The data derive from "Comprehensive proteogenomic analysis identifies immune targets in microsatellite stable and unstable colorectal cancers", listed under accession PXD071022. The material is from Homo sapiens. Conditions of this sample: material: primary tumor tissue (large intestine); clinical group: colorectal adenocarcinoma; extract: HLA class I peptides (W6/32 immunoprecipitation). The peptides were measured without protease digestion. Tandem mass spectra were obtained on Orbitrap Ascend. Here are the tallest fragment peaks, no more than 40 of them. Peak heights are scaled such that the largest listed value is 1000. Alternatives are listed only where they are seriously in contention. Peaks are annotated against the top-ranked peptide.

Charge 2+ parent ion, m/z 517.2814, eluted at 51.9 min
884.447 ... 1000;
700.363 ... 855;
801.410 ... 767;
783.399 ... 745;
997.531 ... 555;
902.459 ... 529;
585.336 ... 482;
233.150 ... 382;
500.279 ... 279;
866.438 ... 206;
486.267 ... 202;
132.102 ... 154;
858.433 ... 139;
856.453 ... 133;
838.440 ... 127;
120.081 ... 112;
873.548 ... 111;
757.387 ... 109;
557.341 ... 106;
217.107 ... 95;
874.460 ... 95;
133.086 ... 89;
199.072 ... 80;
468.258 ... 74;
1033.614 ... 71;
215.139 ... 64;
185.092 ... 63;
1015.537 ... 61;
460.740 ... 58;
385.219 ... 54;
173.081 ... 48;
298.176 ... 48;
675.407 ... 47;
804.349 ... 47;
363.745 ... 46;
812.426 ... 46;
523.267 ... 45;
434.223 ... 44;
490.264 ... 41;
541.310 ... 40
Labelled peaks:
mz,ion
132.102,y_1
233.150,y_2
385.219,b_3
486.267,b_4
585.336,b_5
700.363,b_6
801.410,b_7
902.459,b_8
215.139,y_2-H2O
468.258,b_4-H2O
783.399,b_7-H2O
884.447,b_8-H2O
557.341,a_5
874.460,a_8
Match: REVTVDTTL (99%)
Modified residues: none
Molecular formula: C43H76N12O17
Intensity explained: 67%
Bond coverage: 6 of 8
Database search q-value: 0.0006
Protein match: Cytochrome P450 2J2 (CYP2J2, P51589)
Position in protein: 382-390
Neutral mass: 1032.548 Da
Order not shown by the fragments: R1-V3